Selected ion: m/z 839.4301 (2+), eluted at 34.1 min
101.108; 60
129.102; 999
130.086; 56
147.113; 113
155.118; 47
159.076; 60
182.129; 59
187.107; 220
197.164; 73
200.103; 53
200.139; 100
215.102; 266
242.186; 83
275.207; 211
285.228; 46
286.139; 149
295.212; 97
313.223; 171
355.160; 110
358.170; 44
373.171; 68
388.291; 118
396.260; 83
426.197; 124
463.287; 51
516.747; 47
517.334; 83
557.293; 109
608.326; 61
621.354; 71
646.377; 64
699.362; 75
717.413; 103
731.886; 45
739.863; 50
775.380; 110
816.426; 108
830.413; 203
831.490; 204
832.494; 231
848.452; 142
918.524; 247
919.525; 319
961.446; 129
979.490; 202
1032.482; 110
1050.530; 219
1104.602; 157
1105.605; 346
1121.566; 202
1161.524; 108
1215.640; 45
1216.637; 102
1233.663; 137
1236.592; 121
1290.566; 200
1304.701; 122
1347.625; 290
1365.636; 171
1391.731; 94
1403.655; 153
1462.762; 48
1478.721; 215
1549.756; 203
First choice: KAIT[Formyl]DAAMMAEELKK - high
Elemental formula: C71H124N18O24S2; Precursor error: -1.2 ppm; Backbone bonds with an ion: 14 of 14; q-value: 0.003; Measured neutral mass: 1676.846 Da; Order not shown by the fragments: none
Marked peaks:
101.108; 60 = a1
129.102; 999 = y1-H2O
130.086; 56 = y1-NH3
147.113; 113 = y1
155.118; 47 = ?
159.076; 60 = ?
182.129; 59 = b2-H2O
187.107; 220 = ?
197.164; 73 = ?
200.103; 53 = ?
200.139; 100 = b2
215.102; 266 = ?
242.186; 83 = internal LK
275.207; 211 = y2
285.228; 46 = a3
286.139; 149 = ?
295.212; 97 = b3-H2O
313.223; 171 = b3
355.160; 110 = ?
358.170; 44 = ?
373.171; 68 = ?
388.291; 118 = y3
396.260; 83 = ?
426.197; 124 = ?
463.287; 51 = ?
516.747; 47 = b10^2
517.334; 83 = y4
557.293; 109 = b5
608.326; 61 = ?
621.354; 71 = ?
646.377; 64 = y5
699.362; 75 = b7
717.413; 103 = y6
731.886; 45 = ?
739.863; 50 = y13^2
775.380; 110 = y14^2
816.426; 108 = ?
830.413; 203 = b8
831.490; 204 = ?
832.494; 231 = ?
848.452; 142 = y7
918.524; 247 = ?
919.525; 319 = ?
961.446; 129 = b9
979.490; 202 = y8
1032.482; 110 = b10
1050.530; 219 = y9
1104.602; 157 = ?
1105.605; 346 = ?
1121.566; 202 = y10
1161.524; 108 = b11
1215.640; 45 = ?
1216.637; 102 = ?
1233.663; 137 = ?
1236.592; 121 = y11
1290.566; 200 = b12
1304.701; 122 = ?
1347.625; 290 = y12-H2O
1365.636; 171 = y12
1391.731; 94 = ?
1403.655; 153 = b13
1462.762; 48 = ?
1478.721; 215 = y13
1549.756; 203 = y14

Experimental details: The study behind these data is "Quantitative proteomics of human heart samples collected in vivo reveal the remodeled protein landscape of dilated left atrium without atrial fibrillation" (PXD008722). Source species: Homo sapiens. Experimental condition: material: right atrium biopsy; clinical group: mitral valve regurgitation; fraction: 12. Cleaved with trypsin. Fragmentation by HCD; spectra measured on Q Exactive.